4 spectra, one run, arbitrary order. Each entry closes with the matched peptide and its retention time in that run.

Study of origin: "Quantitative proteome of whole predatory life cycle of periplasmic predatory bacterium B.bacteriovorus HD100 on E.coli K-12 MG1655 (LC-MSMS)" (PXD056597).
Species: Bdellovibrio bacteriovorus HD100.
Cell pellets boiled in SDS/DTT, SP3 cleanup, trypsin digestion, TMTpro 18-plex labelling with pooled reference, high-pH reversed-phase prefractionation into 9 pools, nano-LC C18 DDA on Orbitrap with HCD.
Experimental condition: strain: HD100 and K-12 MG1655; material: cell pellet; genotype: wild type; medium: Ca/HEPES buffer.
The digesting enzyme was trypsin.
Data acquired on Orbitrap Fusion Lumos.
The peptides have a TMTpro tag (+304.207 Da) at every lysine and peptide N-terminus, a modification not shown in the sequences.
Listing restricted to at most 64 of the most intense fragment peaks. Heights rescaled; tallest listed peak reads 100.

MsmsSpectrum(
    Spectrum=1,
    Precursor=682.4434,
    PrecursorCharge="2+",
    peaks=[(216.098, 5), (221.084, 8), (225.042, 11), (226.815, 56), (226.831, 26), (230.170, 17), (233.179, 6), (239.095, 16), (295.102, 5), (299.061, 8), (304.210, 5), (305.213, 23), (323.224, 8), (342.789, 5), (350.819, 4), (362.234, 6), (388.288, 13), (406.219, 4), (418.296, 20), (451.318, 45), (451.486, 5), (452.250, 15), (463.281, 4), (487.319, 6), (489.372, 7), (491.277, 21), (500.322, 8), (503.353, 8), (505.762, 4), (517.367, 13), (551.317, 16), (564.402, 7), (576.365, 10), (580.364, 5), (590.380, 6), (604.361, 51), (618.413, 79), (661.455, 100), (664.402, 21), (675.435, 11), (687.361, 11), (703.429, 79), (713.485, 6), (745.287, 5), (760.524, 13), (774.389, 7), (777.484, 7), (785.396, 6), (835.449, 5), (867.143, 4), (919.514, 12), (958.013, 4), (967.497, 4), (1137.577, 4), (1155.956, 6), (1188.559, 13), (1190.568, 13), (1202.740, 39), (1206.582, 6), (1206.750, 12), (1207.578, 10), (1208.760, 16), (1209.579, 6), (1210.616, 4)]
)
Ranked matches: {"GELVPLK": 0.95}
Matched peaks:
| m/z | ion |
|---|---|
| 661.455 | y3 |
| 703.429 | b4 |
| 604.361 | b3 |
| 451.318 | y1 |
| 305.213 | whole tag |
| 491.277 | b2 |
| 760.524 | y4 |
| 675.435 | a4 |
| 576.365 | a3 |
| 564.402 | y2 |
| 362.234 | b1 |
| 463.281 | a2 |
RT (min): 67.7

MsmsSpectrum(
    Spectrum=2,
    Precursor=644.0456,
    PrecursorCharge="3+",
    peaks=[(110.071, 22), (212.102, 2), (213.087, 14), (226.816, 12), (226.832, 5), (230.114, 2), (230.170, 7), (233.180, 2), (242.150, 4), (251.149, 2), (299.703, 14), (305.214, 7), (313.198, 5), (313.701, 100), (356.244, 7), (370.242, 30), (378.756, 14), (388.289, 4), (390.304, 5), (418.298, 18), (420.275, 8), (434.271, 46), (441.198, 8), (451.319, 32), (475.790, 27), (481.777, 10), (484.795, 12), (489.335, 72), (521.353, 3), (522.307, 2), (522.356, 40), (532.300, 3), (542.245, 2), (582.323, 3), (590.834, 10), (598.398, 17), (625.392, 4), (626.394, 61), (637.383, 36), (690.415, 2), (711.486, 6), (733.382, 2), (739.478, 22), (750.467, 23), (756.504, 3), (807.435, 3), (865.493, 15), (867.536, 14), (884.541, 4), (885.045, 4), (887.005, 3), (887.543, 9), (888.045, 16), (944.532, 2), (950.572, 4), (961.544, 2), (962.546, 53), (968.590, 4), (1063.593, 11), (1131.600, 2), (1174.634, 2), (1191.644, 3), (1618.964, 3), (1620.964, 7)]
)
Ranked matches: {"LAHLQTPDLDAK": 0.99}
Matched peaks:
| m/z | ion |
|---|---|
| 313.701 | b3++ |
| 489.335 | b2 |
| 626.394 | b3 |
| 962.546 | y6 |
| 434.271 | b5++ |
| 522.356 | y2 |
| 637.383 | y3 |
| 451.319 | y1 |
| 370.242 | b4++ |
| 475.790 | b6-H2O++ |
| 750.467 | y4 |
| 110.071 | imm(H) |
| 739.478 | b4 |
| 418.298 | b1 |
| 598.398 | a3 |
| 865.493 | y5 |
| 867.536 | b5 |
| 213.087 | int(PD) |
| 484.795 | b6++ |
| 1063.593 | y7 |
| 481.777 | y6++ |
| 590.834 | b8++ |
| 441.198 | int(PDLD) |
| 305.214 | whole tag |
| 711.486 | a4 |
| 390.304 | a1 |
| 968.590 | b6 |
| 242.150 | int(LQ) |
| 950.572 | b6-H2O |
| 532.300 | y7++ |
| 582.323 | b8-NH3++ |
| 1191.644 | y8 |
| 1174.634 | y8-NH3 |
| 230.114 | int(QT) |
| 944.532 | y6-H2O |
| 251.149 | int(HL) |
| 212.102 | int(QT-H2O) |
RT (min): 64.1

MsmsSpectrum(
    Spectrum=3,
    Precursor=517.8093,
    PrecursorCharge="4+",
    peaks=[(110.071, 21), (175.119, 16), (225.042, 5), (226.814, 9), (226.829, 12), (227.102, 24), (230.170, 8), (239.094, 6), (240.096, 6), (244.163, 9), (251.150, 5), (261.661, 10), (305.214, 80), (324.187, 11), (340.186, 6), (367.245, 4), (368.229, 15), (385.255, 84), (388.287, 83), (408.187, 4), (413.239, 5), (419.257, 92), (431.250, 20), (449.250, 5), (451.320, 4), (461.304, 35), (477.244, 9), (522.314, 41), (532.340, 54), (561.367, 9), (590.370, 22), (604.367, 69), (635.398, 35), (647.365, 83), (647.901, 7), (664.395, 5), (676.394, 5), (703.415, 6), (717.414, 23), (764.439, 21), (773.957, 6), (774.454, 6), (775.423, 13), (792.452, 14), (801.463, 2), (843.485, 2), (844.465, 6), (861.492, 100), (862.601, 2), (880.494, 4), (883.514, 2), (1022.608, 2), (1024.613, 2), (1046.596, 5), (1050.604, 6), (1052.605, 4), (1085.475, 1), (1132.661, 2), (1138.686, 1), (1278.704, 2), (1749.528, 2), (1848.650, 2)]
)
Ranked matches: {"NLDQKPEIHPLR": 0.99}
Matched peaks:
| m/z | ion |
|---|---|
| 861.492 | y7 |
| 419.257 | b1 |
| 385.255 | y3 |
| 647.365 | b3 |
| 305.214 | whole tag |
| 604.367 | b5++ |
| 532.340 | b2 |
| 522.314 | y4 |
| 635.398 | y5 |
| 227.102 | int(PE) |
| 717.414 | b7++ |
| 764.439 | y6 |
| 110.071 | imm(H) |
| 431.250 | y7++ |
| 175.119 | y1 |
| 368.229 | y3-NH3 |
| 775.423 | b4 |
| 261.661 | y4++ |
| 477.244 | int(PEIH) |
| 561.367 | int(QK) |
| 774.454 | b8++ 13C |
| 844.465 | y7-NH3 |
| 340.186 | int(PEI) |
| 773.957 | b8++ |
| 251.150 | int(IH) |
| 676.394 | int(DQK) |
| 367.245 | y3-H2O |
| 843.485 | y7-H2O |
RT (min): 53.0

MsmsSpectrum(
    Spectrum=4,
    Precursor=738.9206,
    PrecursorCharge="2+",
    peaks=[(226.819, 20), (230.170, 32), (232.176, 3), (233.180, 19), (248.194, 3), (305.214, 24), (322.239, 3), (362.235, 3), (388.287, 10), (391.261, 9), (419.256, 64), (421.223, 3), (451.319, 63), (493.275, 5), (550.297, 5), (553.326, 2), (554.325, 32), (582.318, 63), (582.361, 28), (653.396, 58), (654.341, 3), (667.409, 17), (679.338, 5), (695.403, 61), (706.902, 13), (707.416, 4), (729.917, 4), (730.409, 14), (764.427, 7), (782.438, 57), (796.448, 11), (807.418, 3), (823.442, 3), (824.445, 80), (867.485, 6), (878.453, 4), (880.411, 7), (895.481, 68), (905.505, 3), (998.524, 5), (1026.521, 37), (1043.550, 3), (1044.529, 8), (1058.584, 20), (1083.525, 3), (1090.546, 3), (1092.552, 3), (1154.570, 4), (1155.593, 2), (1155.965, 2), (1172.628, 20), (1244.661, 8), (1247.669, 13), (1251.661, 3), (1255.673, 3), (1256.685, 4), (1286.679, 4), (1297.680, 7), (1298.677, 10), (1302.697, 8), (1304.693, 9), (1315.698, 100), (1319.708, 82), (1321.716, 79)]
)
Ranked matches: {"NYIEAMK": 0.99}
Matched peaks:
| m/z | ion |
|---|---|
| 824.445 | b4 |
| 895.481 | b5 |
| 419.256 | b1 |
| 582.318 | b2 |
| 451.319 | y1 |
| 695.403 | b3 |
| 653.396 | y3 |
| 782.438 | y4 |
| 1026.521 | b6 |
| 554.325 | a2 |
| 582.361 | y2 |
| 305.214 | whole tag |
| 1058.584 | y6 |
| 667.409 | a3 |
| 730.409 | p-NH3++ |
| 796.448 | a4 |
| 391.261 | a1 |
| 764.427 | y4-H2O |
| 867.485 | a5 |
| 998.524 | a6 |
| 878.453 | b5-NH3 |
| 729.917 | p-H2O++ |
| 807.418 | b4-NH3 |
RT (min): 62.6